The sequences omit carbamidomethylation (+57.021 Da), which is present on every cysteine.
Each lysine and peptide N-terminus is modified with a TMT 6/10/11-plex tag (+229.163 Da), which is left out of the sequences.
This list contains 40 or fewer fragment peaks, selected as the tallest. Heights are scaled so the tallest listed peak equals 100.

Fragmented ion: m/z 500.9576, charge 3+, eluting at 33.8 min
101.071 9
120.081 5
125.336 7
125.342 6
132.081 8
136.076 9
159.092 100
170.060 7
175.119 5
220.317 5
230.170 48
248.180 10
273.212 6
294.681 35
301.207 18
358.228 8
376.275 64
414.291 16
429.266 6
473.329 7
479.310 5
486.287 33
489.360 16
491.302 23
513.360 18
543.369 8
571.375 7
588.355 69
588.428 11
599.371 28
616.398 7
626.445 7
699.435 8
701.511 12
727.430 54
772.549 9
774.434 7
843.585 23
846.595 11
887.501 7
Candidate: QAGLQWPDK (99%)
Elemental formula: C63[13C]8H111N15[15N]2O18; Theoretical neutral mass: 1499.8502 Da; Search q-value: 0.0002; Organism: Oceanidesulfovibrio marinus; Precursor neutral mass: 1499.851 Da
Fragment assignments: y(1) at 376.275, y(2) at 491.302, y(3) at 588.355, y(3)++ at 294.681, y(4) at 774.434, b(1) at 358.228, b(2) at 429.266, b(3) at 486.287, b(4) at 599.371, b(5) at 727.430, a(4) at 571.375, a(5) at 699.435, imm Q at 101.071, imm W at 159.092, whole tag at 230.170

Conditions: The specimen is from Oceanidesulfovibrio marinus. Sample conditions: run type: fraction series; strain: CS1; material: cells. Proteins were cut into peptides with trypsin. Note that the data were acquired on Q Exactive Plus with HCD fragmentation.